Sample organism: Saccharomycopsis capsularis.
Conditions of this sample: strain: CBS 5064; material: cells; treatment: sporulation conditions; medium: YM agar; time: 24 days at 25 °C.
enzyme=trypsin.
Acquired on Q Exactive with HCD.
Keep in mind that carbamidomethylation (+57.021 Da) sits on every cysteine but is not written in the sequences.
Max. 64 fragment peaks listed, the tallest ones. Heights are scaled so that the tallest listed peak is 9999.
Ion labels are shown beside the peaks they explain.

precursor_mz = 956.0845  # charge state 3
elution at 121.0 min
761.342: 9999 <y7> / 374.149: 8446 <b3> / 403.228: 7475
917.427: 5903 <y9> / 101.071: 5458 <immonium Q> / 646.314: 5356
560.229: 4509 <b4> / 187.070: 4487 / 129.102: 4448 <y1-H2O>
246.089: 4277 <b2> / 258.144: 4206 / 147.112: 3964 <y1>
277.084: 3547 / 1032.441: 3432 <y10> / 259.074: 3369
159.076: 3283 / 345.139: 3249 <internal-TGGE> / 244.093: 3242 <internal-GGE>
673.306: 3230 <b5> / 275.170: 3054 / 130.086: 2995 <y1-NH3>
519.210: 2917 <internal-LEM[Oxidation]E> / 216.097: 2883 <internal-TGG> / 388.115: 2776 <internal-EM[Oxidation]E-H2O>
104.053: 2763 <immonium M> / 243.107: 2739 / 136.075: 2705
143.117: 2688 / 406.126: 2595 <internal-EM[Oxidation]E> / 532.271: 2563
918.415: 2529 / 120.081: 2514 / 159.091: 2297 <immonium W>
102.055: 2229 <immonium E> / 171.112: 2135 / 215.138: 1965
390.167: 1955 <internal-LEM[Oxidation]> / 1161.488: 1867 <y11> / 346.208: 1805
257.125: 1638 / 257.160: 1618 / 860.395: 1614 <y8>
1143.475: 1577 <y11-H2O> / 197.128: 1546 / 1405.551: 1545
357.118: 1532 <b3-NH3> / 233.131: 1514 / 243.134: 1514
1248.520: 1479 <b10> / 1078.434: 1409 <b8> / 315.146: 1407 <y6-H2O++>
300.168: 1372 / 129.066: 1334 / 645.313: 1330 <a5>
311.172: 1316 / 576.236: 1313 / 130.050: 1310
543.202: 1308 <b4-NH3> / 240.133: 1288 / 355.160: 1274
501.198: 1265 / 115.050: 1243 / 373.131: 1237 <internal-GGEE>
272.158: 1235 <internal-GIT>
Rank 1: MNQWLEM[Oxidation]EIGITGGEEDGVNNEAADK
Confidence: strong
Modified residues: oxidation on M7; Monoisotopic mass: 2865.2433 Da; Mass error: -4.1 ppm; Matched intensity: 56%; Backbone bonds with an ion: 12 of 25; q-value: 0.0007; Protein: Fructose-bisphosphate aldolase (DASC09_045880, A0AAV5QQR6); Residues: 168-193; Neutral mass: 2865.232 Da